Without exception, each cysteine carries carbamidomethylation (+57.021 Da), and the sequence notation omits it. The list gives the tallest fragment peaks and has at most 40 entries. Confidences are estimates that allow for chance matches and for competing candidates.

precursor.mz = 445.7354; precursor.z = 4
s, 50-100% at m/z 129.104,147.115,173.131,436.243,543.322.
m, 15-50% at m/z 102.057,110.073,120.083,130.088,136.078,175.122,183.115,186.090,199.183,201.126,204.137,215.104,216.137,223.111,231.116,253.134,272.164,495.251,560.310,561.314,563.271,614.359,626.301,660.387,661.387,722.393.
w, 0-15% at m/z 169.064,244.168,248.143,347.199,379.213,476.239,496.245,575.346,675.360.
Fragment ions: 147.12 y1 +K, 347.20 y3 +AE, 476.24 y4 +E, 563.27 y5 +S, 201.13 b2 +TV, 129.10 y1-H2O, 130.09 y1-NH3, 183.12 b2-H2O, 173.13 a2, 102.06 imm E, 110.07 imm H, 120.08 imm F, 136.08 imm Y
Best hit: TVSYHVKPASFSEAEK 90%
Chemical formula: C80H122N20O26
Theoretical neutral mass: 1778.8839 Da
Backbone bonds with an ion: 5 of 15

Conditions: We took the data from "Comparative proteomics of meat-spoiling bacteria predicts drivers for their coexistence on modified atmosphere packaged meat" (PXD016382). The sample: material: bacterial cells; medium: meat simulation medium; time: exponential growth phase. Peptides were produced with trypsin as the protease. Acquisition details: instrument Q Exactive HF-X, fragmentation HCD.